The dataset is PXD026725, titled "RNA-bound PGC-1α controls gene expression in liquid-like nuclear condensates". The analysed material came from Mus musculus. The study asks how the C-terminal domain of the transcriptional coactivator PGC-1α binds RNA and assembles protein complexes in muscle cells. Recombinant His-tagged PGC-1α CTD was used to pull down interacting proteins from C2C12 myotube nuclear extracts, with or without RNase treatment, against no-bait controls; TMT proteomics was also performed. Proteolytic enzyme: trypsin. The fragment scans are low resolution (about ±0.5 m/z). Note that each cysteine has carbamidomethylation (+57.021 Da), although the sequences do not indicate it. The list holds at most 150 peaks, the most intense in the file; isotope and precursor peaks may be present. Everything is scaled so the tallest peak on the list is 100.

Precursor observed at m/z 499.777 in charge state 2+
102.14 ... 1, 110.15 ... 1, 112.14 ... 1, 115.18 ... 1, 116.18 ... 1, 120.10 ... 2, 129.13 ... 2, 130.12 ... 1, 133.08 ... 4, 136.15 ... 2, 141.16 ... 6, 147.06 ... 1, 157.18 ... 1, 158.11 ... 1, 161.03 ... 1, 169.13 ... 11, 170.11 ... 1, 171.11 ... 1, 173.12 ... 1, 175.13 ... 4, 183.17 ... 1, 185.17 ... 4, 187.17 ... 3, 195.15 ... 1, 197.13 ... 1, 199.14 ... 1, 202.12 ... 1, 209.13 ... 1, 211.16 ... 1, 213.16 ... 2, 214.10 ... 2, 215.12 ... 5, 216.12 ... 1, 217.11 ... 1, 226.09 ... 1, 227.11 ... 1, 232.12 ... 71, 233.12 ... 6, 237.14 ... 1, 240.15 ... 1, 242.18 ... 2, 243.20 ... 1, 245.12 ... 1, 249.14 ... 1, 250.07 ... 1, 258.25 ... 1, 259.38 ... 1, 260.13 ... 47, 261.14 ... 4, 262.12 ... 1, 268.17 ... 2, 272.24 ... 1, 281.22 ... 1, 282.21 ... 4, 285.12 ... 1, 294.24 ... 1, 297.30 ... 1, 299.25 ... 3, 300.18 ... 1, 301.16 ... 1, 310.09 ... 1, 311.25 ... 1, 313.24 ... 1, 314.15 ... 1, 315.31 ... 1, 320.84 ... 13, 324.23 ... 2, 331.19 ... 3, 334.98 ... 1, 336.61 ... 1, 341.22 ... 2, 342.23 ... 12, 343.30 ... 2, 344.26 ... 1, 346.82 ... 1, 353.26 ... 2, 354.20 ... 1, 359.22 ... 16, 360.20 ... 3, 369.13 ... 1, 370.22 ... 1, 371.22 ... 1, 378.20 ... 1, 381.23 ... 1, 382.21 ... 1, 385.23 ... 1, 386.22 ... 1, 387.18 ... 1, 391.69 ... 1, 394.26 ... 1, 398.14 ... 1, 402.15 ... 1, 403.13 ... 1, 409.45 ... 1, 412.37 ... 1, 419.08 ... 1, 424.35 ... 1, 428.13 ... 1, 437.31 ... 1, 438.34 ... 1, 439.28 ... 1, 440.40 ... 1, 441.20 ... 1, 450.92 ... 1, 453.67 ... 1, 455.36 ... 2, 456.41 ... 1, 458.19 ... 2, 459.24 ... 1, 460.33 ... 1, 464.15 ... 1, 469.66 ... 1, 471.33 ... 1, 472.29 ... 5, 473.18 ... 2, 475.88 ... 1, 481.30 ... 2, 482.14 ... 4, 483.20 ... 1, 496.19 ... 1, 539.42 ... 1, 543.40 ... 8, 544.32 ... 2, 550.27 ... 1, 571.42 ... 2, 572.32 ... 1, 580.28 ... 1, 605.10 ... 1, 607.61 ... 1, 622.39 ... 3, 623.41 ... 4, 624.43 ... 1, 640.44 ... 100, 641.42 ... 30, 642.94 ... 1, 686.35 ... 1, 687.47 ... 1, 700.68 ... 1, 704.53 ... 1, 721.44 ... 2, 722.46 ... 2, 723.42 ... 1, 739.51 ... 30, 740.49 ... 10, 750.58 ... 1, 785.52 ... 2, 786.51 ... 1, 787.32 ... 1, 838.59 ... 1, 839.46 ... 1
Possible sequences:
  CVVPALPSR - firm
PTMs: only the fixed ones
Intensity explained: 69%
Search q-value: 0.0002
Protein's organism: Mus musculus
Order not shown by the fragments: C1-V2, L6-S8
Ion assignments: 175.13 is y1, 472.29 is y4, 543.40 is y5, 640.44 is y6, 320.84 is y6++, 739.51 is y7, 260.13 is b2, 455.36 is y4-NH3, 623.41 is y6-NH3, 242.18 is b2-H2O, 133.08 is a1, 232.12 is a2, 331.19 is a3, 342.23 is y3-NH3 or b3-NH3, 359.22 is b3 or y3, 456.41 is y4-NH3 isotope, 473.18 is y4 isotope, 544.32 is y5 isotope, 624.43 is y6-NH3 isotope, 641.42 is y6 isotope, 740.49 is y7 isotope